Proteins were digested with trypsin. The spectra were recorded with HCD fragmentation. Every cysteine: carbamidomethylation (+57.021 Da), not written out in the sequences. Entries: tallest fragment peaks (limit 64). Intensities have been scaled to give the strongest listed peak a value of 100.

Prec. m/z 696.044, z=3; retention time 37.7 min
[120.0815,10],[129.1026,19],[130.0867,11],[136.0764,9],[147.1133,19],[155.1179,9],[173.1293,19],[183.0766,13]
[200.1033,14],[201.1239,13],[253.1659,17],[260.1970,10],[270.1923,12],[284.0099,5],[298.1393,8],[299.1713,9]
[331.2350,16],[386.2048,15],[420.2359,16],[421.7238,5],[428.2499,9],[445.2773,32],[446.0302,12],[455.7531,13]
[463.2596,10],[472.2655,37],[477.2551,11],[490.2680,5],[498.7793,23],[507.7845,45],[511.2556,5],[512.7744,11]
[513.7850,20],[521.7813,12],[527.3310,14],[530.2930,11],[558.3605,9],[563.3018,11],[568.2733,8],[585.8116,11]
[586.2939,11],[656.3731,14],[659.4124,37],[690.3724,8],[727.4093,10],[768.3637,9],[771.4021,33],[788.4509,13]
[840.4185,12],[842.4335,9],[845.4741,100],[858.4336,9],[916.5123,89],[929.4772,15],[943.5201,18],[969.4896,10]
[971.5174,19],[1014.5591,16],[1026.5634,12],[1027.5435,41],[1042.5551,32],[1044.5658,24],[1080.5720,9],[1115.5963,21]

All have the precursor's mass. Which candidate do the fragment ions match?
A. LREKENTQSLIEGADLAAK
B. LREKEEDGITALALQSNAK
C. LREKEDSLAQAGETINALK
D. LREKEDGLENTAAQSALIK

Answer: C
The number of matched b and y ions is 4 for A, 5 for B, 20 for C and 8 for D.

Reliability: secure, 99%
Interpreted peaks: y1 (147.1133), y2 (260.1970), y3 (331.2350), y4 (445.2773), y5 (558.3605), y6 (659.4124), y7 (788.4509), y8 (845.4741), y9 (916.5123), y10 (1044.5658), y16³⁺ (563.3018), b2 (270.1923), b4 (527.3310), b5 (656.3731), b6 (771.4021), b6²⁺ (386.2048), b7 (858.4336), b8 (971.5174), b9 (1042.5551), b9²⁺ (521.7813), b10²⁺ (585.8116), y1-H2O (129.1026), y1-NH3 (130.0867), y4-NH3 (428.2499), y10-H2O (1026.5634), y10-NH3 (1027.5435), y10-H2O²⁺ (513.7850), b2-NH3 (253.1659), b7-H2O (840.4185), b8-H2O²⁺ (477.2551), b9-H2O²⁺ (512.7744), a8 (943.5201), a9 (1014.5591), prec-NH3³⁺ (690.3724), int SL-CO (173.1293), int AQ (200.1033), int SL (201.1239), int INA (299.1713)